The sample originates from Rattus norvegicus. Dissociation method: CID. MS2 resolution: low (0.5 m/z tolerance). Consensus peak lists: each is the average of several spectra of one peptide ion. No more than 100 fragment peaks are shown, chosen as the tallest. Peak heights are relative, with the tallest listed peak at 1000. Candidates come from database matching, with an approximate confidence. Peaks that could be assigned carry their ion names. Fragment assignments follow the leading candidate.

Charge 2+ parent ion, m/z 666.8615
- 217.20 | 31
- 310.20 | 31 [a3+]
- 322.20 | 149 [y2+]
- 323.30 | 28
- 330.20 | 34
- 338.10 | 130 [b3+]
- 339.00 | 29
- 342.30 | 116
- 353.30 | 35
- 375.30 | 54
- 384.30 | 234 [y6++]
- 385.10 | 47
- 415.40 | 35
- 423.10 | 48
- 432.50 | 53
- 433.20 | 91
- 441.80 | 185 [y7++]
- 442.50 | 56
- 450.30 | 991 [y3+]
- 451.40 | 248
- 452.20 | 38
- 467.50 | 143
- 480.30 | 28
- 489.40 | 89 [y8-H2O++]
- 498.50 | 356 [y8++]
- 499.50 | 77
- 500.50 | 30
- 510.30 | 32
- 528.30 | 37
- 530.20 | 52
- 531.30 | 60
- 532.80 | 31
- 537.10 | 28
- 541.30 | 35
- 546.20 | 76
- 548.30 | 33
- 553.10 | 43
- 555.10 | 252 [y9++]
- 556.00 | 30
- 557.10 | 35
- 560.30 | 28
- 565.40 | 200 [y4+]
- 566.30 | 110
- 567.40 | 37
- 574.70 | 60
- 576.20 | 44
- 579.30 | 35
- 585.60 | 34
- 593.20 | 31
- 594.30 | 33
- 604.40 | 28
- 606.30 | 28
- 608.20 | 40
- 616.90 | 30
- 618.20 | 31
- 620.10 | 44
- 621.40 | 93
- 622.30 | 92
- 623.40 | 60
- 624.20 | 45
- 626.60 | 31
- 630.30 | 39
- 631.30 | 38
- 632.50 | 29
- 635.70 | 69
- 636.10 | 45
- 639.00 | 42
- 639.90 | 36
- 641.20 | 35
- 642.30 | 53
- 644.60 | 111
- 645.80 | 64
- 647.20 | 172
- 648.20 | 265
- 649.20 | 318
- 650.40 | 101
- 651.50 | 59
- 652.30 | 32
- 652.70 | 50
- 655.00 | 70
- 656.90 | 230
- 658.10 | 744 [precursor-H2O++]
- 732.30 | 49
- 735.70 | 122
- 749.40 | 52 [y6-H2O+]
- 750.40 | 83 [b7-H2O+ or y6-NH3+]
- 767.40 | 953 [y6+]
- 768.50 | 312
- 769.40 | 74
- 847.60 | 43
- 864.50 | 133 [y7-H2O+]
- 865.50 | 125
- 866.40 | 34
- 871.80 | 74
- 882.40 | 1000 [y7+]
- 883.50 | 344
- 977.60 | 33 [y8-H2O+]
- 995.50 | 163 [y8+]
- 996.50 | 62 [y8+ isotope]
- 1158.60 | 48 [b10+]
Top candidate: Q[Gln->pyro-Glu]LLLDTTDKFR
Posterior probability: 99%
Modified residues: cyclisation to pyroglutamate on Q1; Calculated mass: 1331.7085 Da; Bond coverage: 8 of 10; Protein's organism: Rattus norvegicus